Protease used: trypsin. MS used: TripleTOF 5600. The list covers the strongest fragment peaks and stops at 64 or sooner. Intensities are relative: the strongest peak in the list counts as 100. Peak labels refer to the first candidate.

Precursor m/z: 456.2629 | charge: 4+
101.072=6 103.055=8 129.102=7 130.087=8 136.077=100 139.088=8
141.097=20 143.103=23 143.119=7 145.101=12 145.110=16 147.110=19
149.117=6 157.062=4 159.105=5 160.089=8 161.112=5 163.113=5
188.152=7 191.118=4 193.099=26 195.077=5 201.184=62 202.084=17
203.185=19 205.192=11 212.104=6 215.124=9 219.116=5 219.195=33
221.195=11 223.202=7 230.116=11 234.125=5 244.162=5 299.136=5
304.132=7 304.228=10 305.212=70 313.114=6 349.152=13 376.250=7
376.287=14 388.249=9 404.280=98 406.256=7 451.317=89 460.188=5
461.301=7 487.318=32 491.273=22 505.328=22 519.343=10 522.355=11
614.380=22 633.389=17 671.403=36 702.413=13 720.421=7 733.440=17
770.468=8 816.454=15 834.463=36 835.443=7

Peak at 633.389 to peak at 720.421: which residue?
The spacing comes out at 87.032. That corresponds to serine (S), residue mass 87.032.

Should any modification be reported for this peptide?
Modified: yes (an iTRAQ 8-plex tag on the N-terminus and an iTRAQ 8-plex tag on K11).

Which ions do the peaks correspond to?
imm(Y): 136.077
b1: 404.280
y1: 451.317
whole tag: 305.212
y3: 671.403
b5: 834.463
b2-H2O: 487.318
b2: 505.328
y2: 614.380
internal SN: 202.084
b3: 633.389
b5-H2O: 816.454
a1: 376.287
b4-H2O: 702.413
internal SNF: 349.152
y4: 770.468
b4: 720.421
imm(Q): 101.072

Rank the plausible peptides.
  [+304.2054]-VTQSNFAVGYK[+304.2054] [near certain]

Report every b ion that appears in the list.
b1, b2, b3, b4 and b5.

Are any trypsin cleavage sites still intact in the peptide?
No missed sites.

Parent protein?
Non-selective voltage-gated ion channel VDAC1 (Vdac1, Q60932), residues 177 to 187.

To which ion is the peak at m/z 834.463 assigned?
m/z 834.463 is due to b5, that is, the first 5 residues (VTQSN), charge 1+.